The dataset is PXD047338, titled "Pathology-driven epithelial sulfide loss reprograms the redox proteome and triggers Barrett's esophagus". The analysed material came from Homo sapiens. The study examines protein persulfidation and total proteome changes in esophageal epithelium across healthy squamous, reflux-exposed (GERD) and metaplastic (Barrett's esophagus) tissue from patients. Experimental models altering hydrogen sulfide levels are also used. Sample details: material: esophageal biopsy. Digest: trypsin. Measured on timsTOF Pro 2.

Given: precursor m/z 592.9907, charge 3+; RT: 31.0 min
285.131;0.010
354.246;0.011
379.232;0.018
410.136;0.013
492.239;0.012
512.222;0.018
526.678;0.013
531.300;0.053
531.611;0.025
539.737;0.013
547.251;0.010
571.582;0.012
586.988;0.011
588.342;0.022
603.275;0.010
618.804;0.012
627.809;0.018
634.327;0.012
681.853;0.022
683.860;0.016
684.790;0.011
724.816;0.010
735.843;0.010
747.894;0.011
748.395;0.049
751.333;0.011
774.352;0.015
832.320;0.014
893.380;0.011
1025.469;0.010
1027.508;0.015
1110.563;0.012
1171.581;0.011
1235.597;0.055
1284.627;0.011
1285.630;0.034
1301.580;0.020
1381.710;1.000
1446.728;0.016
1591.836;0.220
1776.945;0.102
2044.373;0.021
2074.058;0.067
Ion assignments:
ion	m/z
y12	1381.710
y14	1591.836
b4-NH3	379.232
y11-NH3++	634.327
p-H2O+++	586.988
y13++	747.894
Candidates, best first:
1. GKPLPPGEEERNNVLK (60%)
Precursor neutral mass: 1775.950 Da